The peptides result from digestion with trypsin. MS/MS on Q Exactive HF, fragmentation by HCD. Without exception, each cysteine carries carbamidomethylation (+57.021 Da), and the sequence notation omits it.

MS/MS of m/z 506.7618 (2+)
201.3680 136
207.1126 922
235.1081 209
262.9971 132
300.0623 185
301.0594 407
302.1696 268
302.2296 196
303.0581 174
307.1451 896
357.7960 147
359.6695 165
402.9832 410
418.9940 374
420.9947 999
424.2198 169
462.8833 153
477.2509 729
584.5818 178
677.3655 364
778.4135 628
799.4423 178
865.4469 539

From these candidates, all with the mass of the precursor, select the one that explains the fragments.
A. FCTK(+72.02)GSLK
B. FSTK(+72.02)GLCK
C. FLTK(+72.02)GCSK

B. Matches (b and y ions) = 1 for A, 6 for B and 1 for C.

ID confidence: 0.90
Fragment annotation:
ion	m/z
a(2)	207.11
b(2)	235.11
int. TK(+72.02)	302.17
y(2)	307.15
y(7)-H2O(2+)	424.22
y(4)	477.25
y(5)	677.37
y(6)	778.41
y(7)	865.45